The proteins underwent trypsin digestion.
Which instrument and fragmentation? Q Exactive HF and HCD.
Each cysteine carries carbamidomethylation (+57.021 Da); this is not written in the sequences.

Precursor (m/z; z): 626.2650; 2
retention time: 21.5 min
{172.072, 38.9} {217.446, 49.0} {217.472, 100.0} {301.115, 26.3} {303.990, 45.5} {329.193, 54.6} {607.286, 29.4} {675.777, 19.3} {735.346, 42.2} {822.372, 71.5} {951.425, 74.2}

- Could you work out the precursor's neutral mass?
  First m/z − 1.00728, then × 2: 1250.515 Da.

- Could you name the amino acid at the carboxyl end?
  Arginine (R)

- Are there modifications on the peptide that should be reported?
  No modification to report.

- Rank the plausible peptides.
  {"NGEESGAYDGPR": "99%"}

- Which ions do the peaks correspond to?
  329.193	y3 +GPR
607.286	y5 +YD
735.346	y7 +GA
822.372	y8 +S
951.425	y9 +E
172.072	b2 +NG
301.115	b3 +E

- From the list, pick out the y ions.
  y3, y5, y7, y8 and y9.

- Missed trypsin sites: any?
  Zero.

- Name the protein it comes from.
  Protein disulfide-isomerase (pdia7, Q6NXB9), residues 100 to 111.

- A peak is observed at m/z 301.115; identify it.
  The peak at m/z 301.115 comes from b3, that is, the first 3 residues (NGE), charge 1+.